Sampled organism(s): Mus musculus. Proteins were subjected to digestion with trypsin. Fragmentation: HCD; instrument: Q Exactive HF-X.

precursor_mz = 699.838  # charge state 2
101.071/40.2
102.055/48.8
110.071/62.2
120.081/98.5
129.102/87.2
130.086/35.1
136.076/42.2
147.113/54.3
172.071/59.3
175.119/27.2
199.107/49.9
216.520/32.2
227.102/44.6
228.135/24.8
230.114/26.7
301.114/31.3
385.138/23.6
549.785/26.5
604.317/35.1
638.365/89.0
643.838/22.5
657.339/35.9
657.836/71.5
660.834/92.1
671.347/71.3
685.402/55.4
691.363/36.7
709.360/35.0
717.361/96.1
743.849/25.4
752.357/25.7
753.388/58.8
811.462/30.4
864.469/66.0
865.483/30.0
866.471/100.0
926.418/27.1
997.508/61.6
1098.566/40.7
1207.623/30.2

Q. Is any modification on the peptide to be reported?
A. No, none to report.

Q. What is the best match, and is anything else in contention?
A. GNETMLDFRTSK (prob. 99%)

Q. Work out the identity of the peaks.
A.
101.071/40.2 unassigned
102.055/48.8 imm. E
110.071/62.2 unassigned
120.081/98.5 imm. F
129.102/87.2 y1-H2O
130.086/35.1 y1-NH3
136.076/42.2 unassigned
147.113/54.3 y1
172.071/59.3 b2
175.119/27.2 unassigned
199.107/49.9 unassigned
216.520/32.2 unassigned
227.102/44.6 unassigned
228.135/24.8 unassigned
230.114/26.7 unassigned
301.114/31.3 b3
385.138/23.6 b4-NH3
549.785/26.5 y9 2+
604.317/35.1 unassigned
638.365/89.0 y5
643.838/22.5 unassigned
657.339/35.9 unassigned
657.836/71.5 unassigned
660.834/92.1 unassigned
671.347/71.3 unassigned
685.402/55.4 unassigned
691.363/36.7 unassigned
709.360/35.0 unassigned
717.361/96.1 unassigned
743.849/25.4 unassigned
752.357/25.7 unassigned
753.388/58.8 y6
811.462/30.4 unassigned
864.469/66.0 unassigned
865.483/30.0 unassigned
866.471/100.0 y7
926.418/27.1 unassigned
997.508/61.6 y8
1098.566/40.7 y9
1207.623/30.2 unassigned